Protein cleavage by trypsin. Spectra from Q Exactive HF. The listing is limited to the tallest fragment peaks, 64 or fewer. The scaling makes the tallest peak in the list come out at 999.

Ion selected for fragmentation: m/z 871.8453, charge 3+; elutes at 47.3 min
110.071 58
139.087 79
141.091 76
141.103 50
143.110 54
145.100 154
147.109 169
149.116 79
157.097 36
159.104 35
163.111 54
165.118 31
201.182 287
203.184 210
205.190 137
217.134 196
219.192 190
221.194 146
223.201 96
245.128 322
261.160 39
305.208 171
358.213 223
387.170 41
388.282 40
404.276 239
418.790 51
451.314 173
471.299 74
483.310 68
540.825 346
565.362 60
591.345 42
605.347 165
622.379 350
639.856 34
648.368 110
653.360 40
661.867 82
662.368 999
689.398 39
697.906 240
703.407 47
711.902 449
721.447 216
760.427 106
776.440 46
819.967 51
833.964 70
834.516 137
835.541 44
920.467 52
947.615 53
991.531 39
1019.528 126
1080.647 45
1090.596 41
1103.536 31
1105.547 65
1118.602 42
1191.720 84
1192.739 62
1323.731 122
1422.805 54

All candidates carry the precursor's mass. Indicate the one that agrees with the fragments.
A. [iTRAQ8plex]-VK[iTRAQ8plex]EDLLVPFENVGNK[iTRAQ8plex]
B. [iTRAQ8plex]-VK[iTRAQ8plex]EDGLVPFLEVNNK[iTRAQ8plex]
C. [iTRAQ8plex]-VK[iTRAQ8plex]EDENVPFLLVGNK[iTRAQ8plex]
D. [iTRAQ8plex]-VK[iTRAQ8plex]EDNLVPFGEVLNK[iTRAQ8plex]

Option: C; peptide: [iTRAQ8plex]-VK[iTRAQ8plex]EDENVPFLLVGNK[iTRAQ8plex]. b and y ions that find a matching peak: 9 for A, 7 for B, 18 for C and 7 for D.

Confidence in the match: confident, 99%
Fragment assignments: 451.314 y1, 565.362 y2, 622.379 y3, 721.447 y4, 947.615 y6, 1191.720 y8, 404.276 b1, 418.790 b2++, 483.310 b3++, 1080.647 b4, 540.825 b4++, 605.347 b5++, 1323.731 b6, 662.368 b6++, 1422.805 b7, 711.902 b7++, 760.427 b8++, 833.964 b9++, 653.360 b6-H2O++, 157.097 int. VG, 217.134 int. PF-CO, 245.128 int. PF, 261.160 int. FL, 358.213 int. PFL, 305.208 tag ion